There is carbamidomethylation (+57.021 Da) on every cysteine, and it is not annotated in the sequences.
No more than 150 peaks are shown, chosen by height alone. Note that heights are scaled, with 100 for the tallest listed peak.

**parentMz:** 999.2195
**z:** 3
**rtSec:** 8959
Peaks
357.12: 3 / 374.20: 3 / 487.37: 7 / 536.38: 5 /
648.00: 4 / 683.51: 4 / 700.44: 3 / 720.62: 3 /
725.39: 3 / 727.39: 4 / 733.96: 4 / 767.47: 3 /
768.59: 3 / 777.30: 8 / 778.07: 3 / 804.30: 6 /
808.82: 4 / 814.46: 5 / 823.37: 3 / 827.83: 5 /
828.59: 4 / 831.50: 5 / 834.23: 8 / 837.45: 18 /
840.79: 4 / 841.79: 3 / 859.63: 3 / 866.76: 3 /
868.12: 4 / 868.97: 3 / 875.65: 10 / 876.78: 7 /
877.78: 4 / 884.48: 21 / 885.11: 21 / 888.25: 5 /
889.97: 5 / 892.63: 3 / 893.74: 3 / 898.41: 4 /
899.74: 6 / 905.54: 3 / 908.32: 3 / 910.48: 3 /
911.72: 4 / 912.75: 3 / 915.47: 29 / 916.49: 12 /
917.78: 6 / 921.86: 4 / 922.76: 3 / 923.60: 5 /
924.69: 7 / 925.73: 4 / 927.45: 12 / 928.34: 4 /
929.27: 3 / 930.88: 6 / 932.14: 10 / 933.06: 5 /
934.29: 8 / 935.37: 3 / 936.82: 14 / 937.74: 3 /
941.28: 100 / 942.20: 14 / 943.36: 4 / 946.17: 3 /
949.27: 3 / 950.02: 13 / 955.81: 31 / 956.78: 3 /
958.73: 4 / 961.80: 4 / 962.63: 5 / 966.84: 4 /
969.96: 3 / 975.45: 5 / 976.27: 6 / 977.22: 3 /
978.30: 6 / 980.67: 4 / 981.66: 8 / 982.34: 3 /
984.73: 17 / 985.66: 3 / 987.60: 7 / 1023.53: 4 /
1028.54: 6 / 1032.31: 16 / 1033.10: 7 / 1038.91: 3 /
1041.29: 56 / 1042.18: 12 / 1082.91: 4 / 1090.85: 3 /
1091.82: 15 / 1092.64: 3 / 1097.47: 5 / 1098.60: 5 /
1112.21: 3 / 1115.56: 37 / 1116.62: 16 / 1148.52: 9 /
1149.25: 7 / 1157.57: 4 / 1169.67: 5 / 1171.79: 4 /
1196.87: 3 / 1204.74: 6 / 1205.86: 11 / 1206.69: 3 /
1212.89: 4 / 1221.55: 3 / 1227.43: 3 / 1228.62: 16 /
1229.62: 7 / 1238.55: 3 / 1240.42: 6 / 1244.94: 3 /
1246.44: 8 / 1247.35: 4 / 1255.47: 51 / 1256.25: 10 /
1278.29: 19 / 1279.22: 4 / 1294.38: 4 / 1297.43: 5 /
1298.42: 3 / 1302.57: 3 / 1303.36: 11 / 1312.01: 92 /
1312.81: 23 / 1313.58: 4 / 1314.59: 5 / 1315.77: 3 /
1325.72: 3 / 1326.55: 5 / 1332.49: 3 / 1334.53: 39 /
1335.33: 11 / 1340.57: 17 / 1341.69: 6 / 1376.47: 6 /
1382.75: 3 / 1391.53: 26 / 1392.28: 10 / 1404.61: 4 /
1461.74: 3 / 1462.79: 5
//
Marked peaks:
ion	m/z
y4	374.20
y7	700.44
b7	767.47
b14²⁺	777.30
y8	814.46
b23³⁺	837.45
b16-H2O²⁺	875.65
b16²⁺	884.48
y9	915.47
y9 M+1	916.49
b8	923.60
b17-H2O²⁺	932.14
b26³⁺	936.82
b17²⁺	941.28
b27³⁺	955.81
b18²⁺	984.73
b19-H2O²⁺	1032.31
b19²⁺	1041.29
b20²⁺	1091.82
y11	1115.56
y11 M+1	1116.62
b21²⁺	1148.52
b22²⁺	1205.86
y12	1228.62
y12 M+1	1229.62
b23²⁺	1255.47
b24²⁺	1312.01
y25²⁺	1334.53
b25²⁺	1340.57
y26²⁺	1391.53
What it could be:
1) TLNPDLIRKQDATSTIISITNNVIGQGL (99%)
Modified residues: none
Chemical formula: C129H223N37O44
Share of listed intensity explained: 53%
Bond coverage: 17 of 27
Source protein: Aminopeptidase N (ANPEP, P15144)
Species: Homo sapiens
Order taken from the database: T1-L2, P4-I7, K9-S14, T15-I16

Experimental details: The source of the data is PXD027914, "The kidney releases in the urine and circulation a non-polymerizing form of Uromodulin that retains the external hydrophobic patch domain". The biological source of the sample is Homo sapiens. The sample: method: Orbitrap Fusion Lumos, chymotrypsin digest, CID. The enzyme used for digestion was chymotrypsin. Peptides were fragmented with CID. MS2 resolution: low (0.5 m/z tolerance).